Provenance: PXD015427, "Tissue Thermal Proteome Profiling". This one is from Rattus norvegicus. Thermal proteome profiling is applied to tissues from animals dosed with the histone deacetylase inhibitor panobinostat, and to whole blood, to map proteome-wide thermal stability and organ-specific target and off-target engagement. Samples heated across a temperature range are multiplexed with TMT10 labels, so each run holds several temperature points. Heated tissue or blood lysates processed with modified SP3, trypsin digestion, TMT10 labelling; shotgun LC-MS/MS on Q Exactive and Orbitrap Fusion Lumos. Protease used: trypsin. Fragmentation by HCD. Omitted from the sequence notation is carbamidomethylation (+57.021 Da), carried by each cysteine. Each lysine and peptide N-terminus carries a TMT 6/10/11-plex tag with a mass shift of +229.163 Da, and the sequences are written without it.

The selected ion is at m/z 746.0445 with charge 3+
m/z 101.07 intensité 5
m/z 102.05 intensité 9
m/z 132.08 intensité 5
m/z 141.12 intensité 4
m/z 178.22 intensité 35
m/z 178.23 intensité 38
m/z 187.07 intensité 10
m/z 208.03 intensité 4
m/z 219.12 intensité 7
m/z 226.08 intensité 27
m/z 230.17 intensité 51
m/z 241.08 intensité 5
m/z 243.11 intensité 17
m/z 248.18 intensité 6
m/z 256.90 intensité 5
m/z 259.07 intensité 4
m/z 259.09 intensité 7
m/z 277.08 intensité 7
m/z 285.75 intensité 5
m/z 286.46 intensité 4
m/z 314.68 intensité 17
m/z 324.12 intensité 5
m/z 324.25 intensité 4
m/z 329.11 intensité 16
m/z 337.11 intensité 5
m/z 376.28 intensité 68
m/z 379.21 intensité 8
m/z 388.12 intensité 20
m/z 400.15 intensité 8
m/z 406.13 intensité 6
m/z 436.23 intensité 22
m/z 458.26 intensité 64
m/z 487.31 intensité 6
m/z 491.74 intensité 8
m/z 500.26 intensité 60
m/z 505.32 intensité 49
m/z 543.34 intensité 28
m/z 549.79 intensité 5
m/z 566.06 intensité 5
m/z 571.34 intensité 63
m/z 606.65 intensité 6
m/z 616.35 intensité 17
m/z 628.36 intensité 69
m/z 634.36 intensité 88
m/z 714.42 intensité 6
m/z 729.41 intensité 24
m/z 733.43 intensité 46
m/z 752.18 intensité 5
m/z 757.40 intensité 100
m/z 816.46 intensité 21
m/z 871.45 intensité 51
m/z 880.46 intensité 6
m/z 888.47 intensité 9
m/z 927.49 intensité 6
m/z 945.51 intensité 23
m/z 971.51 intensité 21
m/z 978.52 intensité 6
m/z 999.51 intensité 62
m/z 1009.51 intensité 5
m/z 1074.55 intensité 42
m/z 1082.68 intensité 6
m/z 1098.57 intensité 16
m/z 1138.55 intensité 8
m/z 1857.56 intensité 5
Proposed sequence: GGNLGENQVEEM[+15.9949]VEEK 99%
Mods: oxidation on M12
Theoretical neutral mass: 2235.1095 Da
Intensity explained: 74%
Bonds covered: 13 of 15
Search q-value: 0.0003
Protein's organism: Rattus norvegicus
Precursor neutral mass: 2235.112 Da
Residues whose order the peaks leave open: G1-N3
Fragment ions: immonium Q 101.07, immonium E 102.05, int. GE 187.07, tag ion 230.17, int. EE-H2O 241.08, int. NQ 243.11, int. EM[+15.9949]-H2O 259.07, int. EE 259.09, int. EM[+15.9949] 277.08, y1 376.28, int. EEM[+15.9949]-H2O 388.12, int. EEM[+15.9949] 406.13, b3 458.26, y2-H2O 487.31, y2 505.32, a4 543.34, b4 571.34, y3-H2O 616.35, b5 628.36, y3 634.36, a6 729.41, y4 733.43, b6 757.40, y5-CH4SO 816.46, b7 871.45, y5 880.46, y6-CH4SO 945.51, a8 971.51, b8 999.51, y6 1009.51, y7-CH4SO 1074.55, b9 1098.57, y7 1138.55